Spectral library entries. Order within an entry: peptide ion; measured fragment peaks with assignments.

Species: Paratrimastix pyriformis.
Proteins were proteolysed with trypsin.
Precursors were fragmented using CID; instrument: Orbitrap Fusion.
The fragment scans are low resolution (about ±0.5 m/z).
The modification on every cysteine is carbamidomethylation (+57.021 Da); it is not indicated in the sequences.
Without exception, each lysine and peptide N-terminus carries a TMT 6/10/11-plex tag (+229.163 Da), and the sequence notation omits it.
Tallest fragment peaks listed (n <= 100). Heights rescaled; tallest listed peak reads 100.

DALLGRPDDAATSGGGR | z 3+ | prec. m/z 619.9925
230.18 9
328.16 3 y4-18
329.24 7
345.23 9 b1
369.24 5
376.26 6
377.16 8
386.26 4
414.29 4
416.25 3 b2
428.28 23 b6^2
433.27 9 y5
473.43 3
485.54 4
493.21 4
498.20 3
502.26 4 y11^2
504.35 22
505.25 3
509.18 4
521.42 3
525.27 3
529.29 13 b3
530.20 3 b3 M+1
534.40 75 b8^2 or y6
536.15 3
536.92 4
541.16 3
543.26 7
544.20 3
545.23 5
549.29 8
555.88 3
562.35 3
566.28 3
571.07 3
575.71 3
586.87 22
587.95 100
591.85 89 b9^2
593.39 5
598.52 9
599.17 5
600.25 4
601.86 4
602.60 7
603.57 9
604.35 3
605.16 14 y7
605.88 10
607.14 4
608.40 19
610.86 16
611.89 3
613.92 18
642.41 10 b4
658.34 3
659.43 3
662.40 3
663.16 4
665.42 5 y14^2
676.30 45 y8
677.37 6 y8 M+1
690.50 8
691.61 3
698.72 3
699.51 4 b5
700.38 4
713.35 6
716.33 5
722.10 5
735.35 18
736.42 3
737.21 4
753.28 7
757.43 22
762.47 3
776.12 4
785.46 5
791.37 29 y9
792.50 4 y9 M+1
793.44 3
799.30 4
813.90 9 b15^2
815.17 4
838.58 14 b6-17
842.52 11 b16^2
850.42 7
851.10 13
852.00 30
853.38 4
863.49 4
910.48 11
911.79 3
1003.46 20 y11
1004.46 4 y11 M+1
1080.62 5
1081.71 7
1083.70 4
1084.62 10
Probability correct: 0.99